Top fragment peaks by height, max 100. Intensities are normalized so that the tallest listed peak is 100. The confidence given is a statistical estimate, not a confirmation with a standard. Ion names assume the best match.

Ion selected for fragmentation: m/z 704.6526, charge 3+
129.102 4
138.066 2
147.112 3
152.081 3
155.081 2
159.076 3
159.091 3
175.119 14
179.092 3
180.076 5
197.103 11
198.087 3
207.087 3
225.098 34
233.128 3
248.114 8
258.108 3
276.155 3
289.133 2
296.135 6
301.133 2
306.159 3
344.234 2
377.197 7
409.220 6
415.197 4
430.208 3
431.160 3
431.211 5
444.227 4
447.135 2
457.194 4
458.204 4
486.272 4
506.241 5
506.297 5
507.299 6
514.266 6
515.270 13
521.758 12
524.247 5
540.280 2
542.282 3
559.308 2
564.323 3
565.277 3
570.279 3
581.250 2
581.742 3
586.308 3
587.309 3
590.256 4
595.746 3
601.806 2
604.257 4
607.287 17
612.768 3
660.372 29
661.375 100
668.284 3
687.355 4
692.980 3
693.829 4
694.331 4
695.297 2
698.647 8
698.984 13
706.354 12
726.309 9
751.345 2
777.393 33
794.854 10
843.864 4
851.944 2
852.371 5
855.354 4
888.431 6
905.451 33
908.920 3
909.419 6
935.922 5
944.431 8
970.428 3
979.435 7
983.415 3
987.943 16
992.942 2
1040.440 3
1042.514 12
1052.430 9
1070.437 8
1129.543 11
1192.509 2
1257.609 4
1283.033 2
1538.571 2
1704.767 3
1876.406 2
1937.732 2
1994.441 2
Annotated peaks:
| m/z | ion |
|---|---|
| 175.119 | y(1) |
| 306.159 | y(2) |
| 377.197 | y(3) |
| 506.241 | y(4) |
| 607.287 | y(5) |
| 706.354 | y(6) |
| 777.393 | y(7) |
| 905.451 | y(8) |
| 1042.514 | y(9) |
| 521.758 | y(9)²⁺ |
| 1129.543 | y(10) |
| 565.277 | y(10)²⁺ |
| 1257.609 | y(11) |
| 693.829 | y(12)²⁺ |
| 751.345 | y(13)²⁺ |
| 794.854 | y(14)²⁺ |
| 852.371 | y(15)²⁺ |
| 908.920 | y(16)²⁺ |
| 944.431 | y(17)²⁺ |
| 987.943 | y(18)²⁺ |
| 225.098 | b(2) |
| 296.135 | b(3) |
| 409.220 | b(4) |
| 524.247 | b(5) |
| 726.309 | b(7) |
| 855.354 | b(8) |
| 983.415 | b(9) |
| 1070.437 | b(10) |
| 604.257 | b(11)²⁺ |
| 668.284 | b(12)²⁺ |
| 289.133 | y(2)-NH3 |
| 590.256 | y(5)-NH3 |
| 888.431 | y(8)-NH3 |
| 444.227 | y(8)-H2O²⁺ |
| 843.864 | y(15)-NH3²⁺ |
| 935.922 | y(17)-NH3²⁺ |
| 979.435 | y(18)-NH3²⁺ |
| 207.087 | b(2)-H2O |
| 1052.430 | b(10)-H2O |
| 595.746 | b(11)-NH3²⁺ |
| 695.297 | b(13)-NH3²⁺ |
| 197.103 | a(2) |
| 698.647 | parent-H2O³⁺ |
| 698.984 | parent-NH3³⁺ |
| 159.076 | SA internal |
| 258.108 | EQ internal |
| 447.135 | DSDE internal |
| 694.331 | y(12)²⁺ iso1 |
| 909.419 | y(16)²⁺ iso1 |
Best candidate: HSALDSDEQSHQAVTEAMR, high, 99%
Mods: none
Theoretical neutral mass: 2110.9338 Da
Error: +1.0 ppm
Backbone bonds with an ion: 18 of 18
Organism: Homo sapiens
Observed mass: 2110.936 Da
Order not shown by the fragments: none

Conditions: The sample was sourced from Homo sapiens. Experimental condition: clinical group: histologically normal; time: adult; material: monocytes; extract: basic reversed-phase peptide fractionation; method: basic reversed-phase fractionation, LTQ Orbitrap Elite; fraction: 15. Precursors were fragmented using HCD.